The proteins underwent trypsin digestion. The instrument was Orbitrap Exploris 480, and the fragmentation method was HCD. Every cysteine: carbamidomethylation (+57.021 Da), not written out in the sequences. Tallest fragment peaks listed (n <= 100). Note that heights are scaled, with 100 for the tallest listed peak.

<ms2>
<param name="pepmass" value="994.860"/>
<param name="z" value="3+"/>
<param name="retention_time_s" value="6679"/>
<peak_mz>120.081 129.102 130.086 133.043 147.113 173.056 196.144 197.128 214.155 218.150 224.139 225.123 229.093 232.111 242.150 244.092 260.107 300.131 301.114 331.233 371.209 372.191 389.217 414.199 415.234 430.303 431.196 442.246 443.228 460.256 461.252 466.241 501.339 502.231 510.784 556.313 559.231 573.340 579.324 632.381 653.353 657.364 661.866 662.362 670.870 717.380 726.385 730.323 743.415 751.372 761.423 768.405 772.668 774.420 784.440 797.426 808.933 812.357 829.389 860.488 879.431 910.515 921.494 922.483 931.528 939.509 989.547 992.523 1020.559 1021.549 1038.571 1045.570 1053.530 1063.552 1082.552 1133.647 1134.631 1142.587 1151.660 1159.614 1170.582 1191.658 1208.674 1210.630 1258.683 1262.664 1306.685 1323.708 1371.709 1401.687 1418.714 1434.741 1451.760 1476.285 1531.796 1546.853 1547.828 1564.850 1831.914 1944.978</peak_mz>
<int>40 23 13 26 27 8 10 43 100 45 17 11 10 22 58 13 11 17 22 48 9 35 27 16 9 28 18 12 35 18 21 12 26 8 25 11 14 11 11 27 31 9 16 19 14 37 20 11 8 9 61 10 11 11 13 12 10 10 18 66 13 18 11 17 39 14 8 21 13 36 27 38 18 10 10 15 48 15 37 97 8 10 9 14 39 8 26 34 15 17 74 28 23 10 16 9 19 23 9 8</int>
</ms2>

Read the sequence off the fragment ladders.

The precursor at m/z 994.860 with charge 3+ has a neutral mass of 2981.558 Da.

Reading the y ions from the C-terminus, with water plus a proton (19.018) as the start:
y1 147.113: +128.095 = K
y2 218.150: +71.037 = A
y3 331.233: +113.083 = L/I
y4 430.303: +99.070 = V
y5 501.339: +71.036 = A
y6 632.381: +131.042 = M
y7 761.423: +129.042 = E
y8 860.488: +99.065 = V
y9 931.528: +71.040 = A
y10 1045.570: +114.042 = N
y11 1159.614: +114.044 = N
y12 1258.683: +99.069 = V
y13 1418.714: +160.031 = C(+57.02)
y14 1531.796: +113.082 = L/I
y? 1831.914: +300.118 = a gap, perhaps H + Y, or N + W
From the last y ion up to MH+: 1150.65 = an unassigned stretch

We read the b series from the N-terminus, starting from a proton (1.007):
b2 242.150: +241.143 = a gap, perhaps L/I + Q
b3 389.217: +147.067 = F
b4 460.256: +71.039 = A
b5 573.340: +113.084 = L/I
b? 939.509: +366.169 = an unassigned stretch
b? 1038.571: +99.062 = V
b? 1151.660: +113.089 = L/I
b? 1208.674: +57.014 = G
b? 1323.708: +115.034 = D
b? 1451.760: +128.052 = Q
b? 1564.850: +113.090 = L/I

Together the steps give (241.143 Da)FAL(366.169 Da)VLGDQLCVNNAVEMAVLAK, with each open stretch written as its mass. Each L may be isoleucine.

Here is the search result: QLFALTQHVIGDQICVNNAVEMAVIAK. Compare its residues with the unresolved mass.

QL weighs 241.143, for the gap of 241.143.
TQH weighs 366.165, for the gap of 366.169.
Its calculated mass is 2981.547 Da, and the precursor gives 2981.558.

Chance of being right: 0.99
Labelled peaks: 214.155 (a2), 1159.614 (y11), 1418.714 (y13), 860.488 (y8), 761.423 (y7), 242.150 (b2), 331.233 (y3), 1134.631 (b10-NH3), 218.150 (y2), 120.081 (immonium F), 931.528 (y9), 1258.683 (y12), 1045.570 (y10), 1151.660 (b10), 717.380 (b13-H2O^2), 1021.549 (b9-NH3), 372.191 (b3-NH3), 443.228 (b4-NH3), 1323.708 (b12), 653.353 (b12-H2O^2), 430.303 (y4), 1434.741 (b13-NH3), 389.217 (b3), 1038.571 (b9), 632.381 (y6), 147.113 (y1), 133.043 (immonium C(cam)), 501.339 (y5), 1306.685 (b12-NH3), 510.784 (b9-H2O^2), 1564.850 (b14), 1451.760 (b13), 129.102 (y1-H2O), 232.111 (int(CV-CO)), 301.114 (int(GDQ)), 461.252 (b8-H2O^2), 726.385 (b13^2), 662.362 (b12^2), 1547.828 (b14-NH3), 431.196 (int(AVEM)), 460.256 (b4), 1053.530 (b19-NH3^2), 1401.687 (y13-NH3), 300.131 (int(NNA)), 922.483 (b8-NH3), 224.139 (b2-H2O), 1531.796 (y14), 414.199 (int(IGDQ)), 1133.647 (b10-H2O), 1142.587 (y11-NH3), 939.509 (b8), 879.431 (y16-NH3^2), 1020.559 (b9-H2O), 784.440 (b7-H2O), 130.086 (y1-NH3), 244.092 (int(DQ)), 466.241 (int(TQHV)), 442.246 (b4-H2O), 573.340 (b5), 556.313 (b5-NH3), 921.494 (b8-H2O), 225.123 (b2-NH3), 774.420 (b14-NH3^2), 260.107 (int(CV)), 1191.658 (b11-NH3), 229.093 (int(NN)), 1082.552 (y20-NH3^2), 1831.914 (y17), 1208.674 (b11), 371.209 (b3-H2O), 415.234 (int(MAVI)), 657.364 (b6-NH3), 743.415 (y7-H2O), 1944.978 (y18), 173.056 (int(GD))